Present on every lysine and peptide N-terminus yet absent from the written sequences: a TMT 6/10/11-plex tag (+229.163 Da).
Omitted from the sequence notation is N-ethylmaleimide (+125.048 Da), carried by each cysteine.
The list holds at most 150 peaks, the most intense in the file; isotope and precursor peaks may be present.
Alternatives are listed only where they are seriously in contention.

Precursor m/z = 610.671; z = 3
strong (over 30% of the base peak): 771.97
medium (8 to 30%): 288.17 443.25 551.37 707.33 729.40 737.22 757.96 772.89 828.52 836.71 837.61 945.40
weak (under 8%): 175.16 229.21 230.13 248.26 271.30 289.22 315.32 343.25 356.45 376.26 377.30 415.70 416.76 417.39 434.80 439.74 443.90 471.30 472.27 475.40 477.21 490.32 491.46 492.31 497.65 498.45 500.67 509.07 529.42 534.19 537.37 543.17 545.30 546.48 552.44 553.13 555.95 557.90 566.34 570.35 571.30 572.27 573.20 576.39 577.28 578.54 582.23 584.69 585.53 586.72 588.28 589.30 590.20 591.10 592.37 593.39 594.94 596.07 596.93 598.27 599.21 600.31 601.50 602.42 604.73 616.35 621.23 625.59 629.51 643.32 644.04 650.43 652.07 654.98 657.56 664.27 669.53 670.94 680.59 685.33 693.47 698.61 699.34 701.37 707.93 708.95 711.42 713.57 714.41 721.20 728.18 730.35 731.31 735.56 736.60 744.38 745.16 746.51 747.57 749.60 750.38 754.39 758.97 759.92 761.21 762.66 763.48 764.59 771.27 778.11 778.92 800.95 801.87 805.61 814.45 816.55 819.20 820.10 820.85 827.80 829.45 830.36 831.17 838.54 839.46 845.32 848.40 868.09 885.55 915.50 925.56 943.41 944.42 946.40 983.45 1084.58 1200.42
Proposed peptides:
#1 IQEETDRLAQELR, confident
Monoisotopic mass: 1828.9846 Da; Explained intensity: 49%; Cleavages seen: 9 of 12; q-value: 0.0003; Precursor neutral mass: 1828.991 Da
Peak annotations:
- b11 2+, 771.97
- y2, 288.17
- b7 2+ or y9 2+, 551.37
- a2 or y7 2+, 443.25
- b12 2+, 828.52
- y6 or b4, 729.40
- b6, 945.40
- b10 2+, 707.33
- b3, 600.31
- y5-H2O, 598.27
- y12 2+, 744.38
- b2, 471.30
- y5, 616.35
- y4, 545.30
- b6 isotope, 946.40
- a3, 572.27
- b3 isotope, 601.50
- y4 isotope, 546.48
- b2 isotope, 472.27

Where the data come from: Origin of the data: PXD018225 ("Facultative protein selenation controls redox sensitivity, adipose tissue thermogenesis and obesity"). The sample was taken from Mus musculus. Digestion protease: trypsin. Measured on LTQ Orbitrap Velos (CID). MS2 resolution: low (0.5 m/z tolerance).